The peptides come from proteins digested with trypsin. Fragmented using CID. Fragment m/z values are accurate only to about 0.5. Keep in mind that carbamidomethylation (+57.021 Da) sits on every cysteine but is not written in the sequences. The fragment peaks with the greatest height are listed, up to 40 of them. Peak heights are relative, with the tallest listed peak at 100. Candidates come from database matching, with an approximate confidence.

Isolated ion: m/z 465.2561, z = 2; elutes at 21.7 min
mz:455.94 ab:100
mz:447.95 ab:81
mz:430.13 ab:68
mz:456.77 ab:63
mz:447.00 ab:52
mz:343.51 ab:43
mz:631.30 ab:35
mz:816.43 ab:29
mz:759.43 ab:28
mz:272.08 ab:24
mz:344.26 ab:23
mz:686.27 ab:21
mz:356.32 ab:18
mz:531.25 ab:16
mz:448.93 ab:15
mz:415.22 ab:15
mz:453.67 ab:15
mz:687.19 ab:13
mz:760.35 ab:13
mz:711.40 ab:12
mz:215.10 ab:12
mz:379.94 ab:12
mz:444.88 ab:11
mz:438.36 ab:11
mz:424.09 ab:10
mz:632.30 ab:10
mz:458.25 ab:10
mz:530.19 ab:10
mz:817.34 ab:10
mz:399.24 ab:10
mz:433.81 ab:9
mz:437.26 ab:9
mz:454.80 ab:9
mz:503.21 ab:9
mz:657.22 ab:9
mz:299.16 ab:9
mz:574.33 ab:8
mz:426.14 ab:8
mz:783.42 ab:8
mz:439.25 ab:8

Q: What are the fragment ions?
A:
299.16,b4
356.32,b5
455.94,parent-H2O++
503.21,y4
574.33,y5
631.30,y6
632.30,y6 13C
759.43,y8
760.35,y8 13C
783.42,b9
816.43,y9
817.34,y9 13C

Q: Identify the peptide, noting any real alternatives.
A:
#1 IGGAGADQIK [99%]

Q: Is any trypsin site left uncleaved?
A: There are none.

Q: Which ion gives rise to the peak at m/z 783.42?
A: m/z 783.42 is b9: the first 9 residues (IGGAGADQI), charge 1+.

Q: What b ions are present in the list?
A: b4, b5 and b9.

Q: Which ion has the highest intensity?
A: m/z 455.94 is parent-H2O++: the whole peptide after loss of water.